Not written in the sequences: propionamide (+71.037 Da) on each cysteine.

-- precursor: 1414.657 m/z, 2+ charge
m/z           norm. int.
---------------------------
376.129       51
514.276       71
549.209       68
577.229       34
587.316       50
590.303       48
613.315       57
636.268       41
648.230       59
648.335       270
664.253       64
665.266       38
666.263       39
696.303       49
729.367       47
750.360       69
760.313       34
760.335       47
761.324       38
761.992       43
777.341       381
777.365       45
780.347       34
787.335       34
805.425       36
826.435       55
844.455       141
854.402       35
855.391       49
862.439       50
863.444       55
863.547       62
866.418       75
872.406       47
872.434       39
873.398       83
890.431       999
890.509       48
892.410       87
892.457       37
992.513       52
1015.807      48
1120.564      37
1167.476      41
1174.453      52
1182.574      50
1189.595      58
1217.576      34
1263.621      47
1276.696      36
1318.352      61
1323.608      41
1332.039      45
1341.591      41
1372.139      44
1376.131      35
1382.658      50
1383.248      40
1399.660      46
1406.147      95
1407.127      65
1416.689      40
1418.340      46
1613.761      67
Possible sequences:
#1 SSEM[Oxidation]NVLIPTEGGDFN[Deamidated]EFPVPEQFK (fair, 80%)
Observed mass: 2827.299 Da
Peaks accounted for: [(890.43, "b_8"), (777.34, "b_7"), (648.34, "y_5"), (844.46, "y_7"), (1406.15, "precursor-NH3++"), (873.40, "b_8-NH3"), (664.25, "b_6"), (1189.60, "y_21++"), (826.44, "y_7-H2O"), (1382.66, "y_11"), (872.41, "b_8-H2O"), (636.27, "a_6"), (1120.56, "y_9"), (1217.58, "b_11"), (760.31, "b_7-NH3")]

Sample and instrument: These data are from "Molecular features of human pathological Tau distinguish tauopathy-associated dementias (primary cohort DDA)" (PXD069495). In terms of species, the sample is from Homo sapiens. Sample conditions: material: cerebral cortex; clinical group: chronic traumatic encephalopathy; extract: sarkosyl-insoluble fraction. Protein digestion was performed with trypsin. The instrument used was timsTOF Pro.